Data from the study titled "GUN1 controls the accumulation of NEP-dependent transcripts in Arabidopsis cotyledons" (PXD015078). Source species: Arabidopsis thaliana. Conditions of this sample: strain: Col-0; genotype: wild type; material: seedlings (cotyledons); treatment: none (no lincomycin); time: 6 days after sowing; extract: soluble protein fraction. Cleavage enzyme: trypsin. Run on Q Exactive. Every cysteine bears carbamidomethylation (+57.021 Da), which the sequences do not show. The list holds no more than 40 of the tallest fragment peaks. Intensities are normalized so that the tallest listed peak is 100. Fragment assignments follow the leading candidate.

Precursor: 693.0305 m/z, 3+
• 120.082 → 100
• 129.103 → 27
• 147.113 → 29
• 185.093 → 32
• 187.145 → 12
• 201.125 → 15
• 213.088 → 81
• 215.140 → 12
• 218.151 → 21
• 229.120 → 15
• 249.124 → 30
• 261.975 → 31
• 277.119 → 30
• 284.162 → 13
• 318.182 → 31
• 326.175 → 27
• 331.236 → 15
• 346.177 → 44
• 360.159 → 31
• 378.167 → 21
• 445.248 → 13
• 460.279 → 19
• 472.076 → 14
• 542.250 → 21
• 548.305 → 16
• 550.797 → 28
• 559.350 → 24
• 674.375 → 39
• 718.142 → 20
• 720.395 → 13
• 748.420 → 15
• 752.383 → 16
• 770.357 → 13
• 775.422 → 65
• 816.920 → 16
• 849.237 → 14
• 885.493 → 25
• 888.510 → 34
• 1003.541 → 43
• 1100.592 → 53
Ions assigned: y1 +K 147.113 | y5 548.305 | y7 +SI 748.420 | y15²⁺ 816.920 | b3 +[Formyl]-FGI 346.177 | b4 +V 445.248 | y1-H2O 129.103 | a3 318.182 | immonium F 120.082
Candidate: [Formyl]-FGIVEGLM[Oxidation]TTVHSITATQK, 0.35